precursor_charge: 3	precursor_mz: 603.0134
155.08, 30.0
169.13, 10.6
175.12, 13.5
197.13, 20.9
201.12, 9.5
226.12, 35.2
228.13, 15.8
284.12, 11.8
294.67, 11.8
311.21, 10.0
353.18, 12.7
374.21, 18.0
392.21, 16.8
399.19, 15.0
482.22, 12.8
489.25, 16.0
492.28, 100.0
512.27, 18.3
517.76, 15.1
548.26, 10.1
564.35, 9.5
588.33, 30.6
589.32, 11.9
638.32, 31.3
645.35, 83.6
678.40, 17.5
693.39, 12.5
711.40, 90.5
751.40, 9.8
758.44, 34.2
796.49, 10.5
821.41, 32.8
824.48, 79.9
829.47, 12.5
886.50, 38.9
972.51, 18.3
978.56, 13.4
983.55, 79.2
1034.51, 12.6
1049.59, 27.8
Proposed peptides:
1. KALPATEIPGALGPVTSGK | 0.90
Molecular formula: C81H139N21O25; Share of listed intensity explained: 74%; Bond coverage: 8 of 18; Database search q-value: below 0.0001; Protein match: Ribosomal L1 domain-containing protein 1 (Rsl1d1, G3GWL7); Position in protein: 387-405; Taxon: Cricetulus griseus; Measured neutral mass: 1806.018 Da
Fragment annotation:
* 392.21 = y4
* 588.33 = y6 +PV
* 294.67 = y6 2+
* 645.35 = y7 +G
* 758.44 = y8 +L
* 829.47 = y9 +A
* 886.50 = y10 +G
* 983.55 = y11 +P
* 492.28 = y11 2+
* 711.40 = b7
* 824.48 = b8 +I
* 978.56 = b10 +PG
* 1049.59 = b11 +A
* 197.13 = b4-NH3 2+
* 564.35 = b6-H2O
* 693.39 = b7-H2O
* 796.49 = a8
* 155.08 = int. PG
* 201.12 = int. VT
* 226.12 = int. PGA
* 399.19 = int. PATE
* 512.27 = int. PATEI

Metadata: The sample originates from Cricetulus griseus. The proteins underwent trypsin digestion. Instrument: Orbitrap Eclipse, HCD.